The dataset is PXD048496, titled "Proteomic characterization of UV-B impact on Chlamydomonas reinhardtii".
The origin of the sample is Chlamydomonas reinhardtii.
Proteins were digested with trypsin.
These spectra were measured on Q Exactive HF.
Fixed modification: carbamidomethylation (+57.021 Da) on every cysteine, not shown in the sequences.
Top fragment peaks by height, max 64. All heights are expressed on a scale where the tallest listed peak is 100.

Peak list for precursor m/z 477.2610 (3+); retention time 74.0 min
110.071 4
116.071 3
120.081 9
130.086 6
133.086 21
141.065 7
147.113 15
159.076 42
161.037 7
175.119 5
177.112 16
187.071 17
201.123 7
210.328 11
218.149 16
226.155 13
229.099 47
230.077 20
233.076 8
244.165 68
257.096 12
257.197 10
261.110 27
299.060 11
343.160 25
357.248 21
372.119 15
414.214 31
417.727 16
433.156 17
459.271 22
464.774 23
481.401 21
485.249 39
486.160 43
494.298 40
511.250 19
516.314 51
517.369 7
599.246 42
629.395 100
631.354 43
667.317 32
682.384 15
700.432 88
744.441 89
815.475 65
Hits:
  DAVTDLALHYLAK | 99%
Mods: none | Molecular formula: C65H104N16O20 | Calculated mass: 1428.7613 Da | Precursor error: -0.1 ppm | Intensity explained: 33% | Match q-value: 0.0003 | Source protein: T-complex protein 1 subunit delta (CHLRE_05g234639v5, A0A2K3DSK9) | Neutral mass: 1428.761 Da | Order taken from the database: D1-A2, V3-L6, Y10-L11
Explained peaks: [(110.071, "immonium H"), (130.086, "y1-NH3"), (147.113, "y1"), (159.076, "a2"), (187.071, "b2"), (201.123, "y2-NH3"), (218.149, "y2"), (414.214, "internal-LHY"), (485.249, "internal-ALHY"), (494.298, "y4"), (631.354, "y5"), (744.441, "y6"), (815.475, "y7")]